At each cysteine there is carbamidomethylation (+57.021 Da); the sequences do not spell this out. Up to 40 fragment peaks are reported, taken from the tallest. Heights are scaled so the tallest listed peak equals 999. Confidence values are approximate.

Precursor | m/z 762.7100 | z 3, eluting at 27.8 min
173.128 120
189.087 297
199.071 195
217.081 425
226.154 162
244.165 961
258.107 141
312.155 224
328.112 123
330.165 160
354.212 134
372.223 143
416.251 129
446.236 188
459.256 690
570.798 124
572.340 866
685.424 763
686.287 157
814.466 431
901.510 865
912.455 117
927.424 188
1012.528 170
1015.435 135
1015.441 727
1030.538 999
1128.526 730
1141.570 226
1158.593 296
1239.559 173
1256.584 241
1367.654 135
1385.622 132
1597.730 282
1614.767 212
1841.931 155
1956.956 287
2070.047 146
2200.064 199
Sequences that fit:
#1 DTLDGRNENLQESEILSQPK | near certain
Monoisotopic mass: 2285.1135 Da; Share of listed intensity explained: 79%; Backbone bonds with an ion: 13 of 19; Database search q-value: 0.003; Protein match: Partner and localizer of BRCA2 (PALB2, Q86YC2); Residues: 360-379; Measured neutral mass: 2285.108 Da
Fragment ions: 189.09 is a2, 199.07 is b2-H2O, 217.08 is b2, 226.15 is y2-H2O, 244.17 is y2, 258.11 is internal QE, 312.16 is b3-H2O, 330.17 is b3, 354.21 is y3-H2O, 372.22 is y3, 459.26 is y4, 570.80 is y10-H2O^2, 572.34 is y5, 685.42 is y6, 814.47 is y7, 912.46 is y16-H2O^2, 1012.53 is y9-H2O, 1015.44 is b9, 1030.54 is y9, 1128.53 is b10, 1141.57 is y10-NH3, 1158.59 is y10, 1239.56 is b11-NH3, 1256.58 is b11, 1385.62 is b12, 1841.93 is y16, 1956.96 is y17, 2070.05 is y18

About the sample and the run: In terms of species, the sample is from Homo sapiens. Peptides were generated by digestion with trypsin. The peptide ions were fragmented by HCD; the mass spectrometer was Q Exactive.